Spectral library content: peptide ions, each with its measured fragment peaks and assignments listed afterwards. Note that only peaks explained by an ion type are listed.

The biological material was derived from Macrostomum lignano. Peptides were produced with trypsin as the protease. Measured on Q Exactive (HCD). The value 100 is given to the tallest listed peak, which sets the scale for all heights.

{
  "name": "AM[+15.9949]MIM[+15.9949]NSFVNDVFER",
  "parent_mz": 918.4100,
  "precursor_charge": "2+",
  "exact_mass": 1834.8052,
  "productMz": [104.053, 120.081, 155.082, 175.119, 217.137, 219.080, 245.131, 261.126, 262.086, 279.083, 286.123, 304.162, 350.120, 392.167, 434.203, 435.209, 451.231, 463.204, 550.298, 665.327, 779.370, 878.437, 1025.507, 1112.539, 1209.555, 1226.579, 1309.617, 1373.615, 1422.701],
  "h": [9, 20, 10, 30, 16, 100, 5, 4, 7, 4, 11, 9, 57, 12, 5, 12, 21, 9, 28, 7, 25, 20, 17, 19, 5, 22, 24, 11, 8],
  "ion": ["Imm-M", "Imm-F", "b2-CH4SO", "y1", "MI-CO internal", "b2", "MI internal", "IM[+15.9949] internal", "M[+15.9949]N internal", "M[+15.9949]M internal", "b3-CH4SO", "y2", "b3", "M[+15.9949]MI internal", "y3-NH3", "a4", "y3", "b4", "y4", "y5", "y6", "y7", "y8", "y9", "y10-NH3", "y10", "y11-CH4SO", "y11", "y12-CH4SO"]
}
Confidence in the match: 90%
Not ruled out: AMM[+15.9949]IM[+15.9949]NSFVNDVFER - 10%

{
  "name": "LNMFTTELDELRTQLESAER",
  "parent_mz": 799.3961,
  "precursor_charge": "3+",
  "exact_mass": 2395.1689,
  "productMz": [104.053, 120.081, 175.119, 200.140, 211.108, 218.096, 228.135, 246.091, 249.124, 251.122, 279.116, 342.148, 359.175, 393.159, 462.231, 601.829, 666.350, 723.864, 780.406, 844.927, 895.451, 933.466, 937.468, 945.975, 1010.505, 1011.005, 1019.509, 1076.524, 1085.029, 1142.049, 1142.551],
  "h": [8, 28, 27, 12, 20, 6, 100, 5, 3, 12, 4, 10, 15, 4, 14, 14, 32, 10, 23, 16, 28, 5, 5, 59, 4, 7, 37, 4, 23, 5, 8],
  "ion": ["Imm-M", "Imm-F", "y1", "a2", "b2-NH3", "NM-CO internal", "b2", "NM internal", "FT internal", "MF-CO internal", "MF internal", "b3-NH3", "b3", "NMF internal", "y4", "y10^2+", "y11^2+", "y12^2+", "y13^2+", "y14^2+", "y15^2+", "y8", "y16-NH3^2+", "y16^2+", "y17-H2O^2+", "y17-NH3^2+", "y17^2+", "y18-NH3^2+", "y18^2+", "y19^2+", "y19^2+ isotope"]
}
Confidence in the match: 99%

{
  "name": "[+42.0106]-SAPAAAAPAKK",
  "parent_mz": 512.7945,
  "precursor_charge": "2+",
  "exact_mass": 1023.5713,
  "productMz": [102.055, 129.102, 130.087, 141.102, 147.113, 169.097, 183.077, 200.140, 240.134, 275.208, 297.192, 298.140, 311.171, 368.229, 369.177, 382.209, 412.753, 440.215, 443.298, 448.272, 585.372, 656.410, 727.447, 824.499],
  "h": [10, 74, 13, 45, 21, 59, 24, 6, 35, 9, 33, 19, 18, 7, 13, 15, 100, 6, 50, 6, 28, 63, 52, 35],
  "ion": ["a1", "y1-H2O", "y1-NH3", "AP-CO internal", "y1", "AP internal", "b2-H2O", "AK internal", "APA internal", "y2", "PAK internal", "b3", "APAA internal", "APAK internal", "b4", "PAAAA internal", "y9^2+", "b5", "y4", "y10^2+", "y6", "y7", "y8", "y9"]
}
Confidence in the match: 99%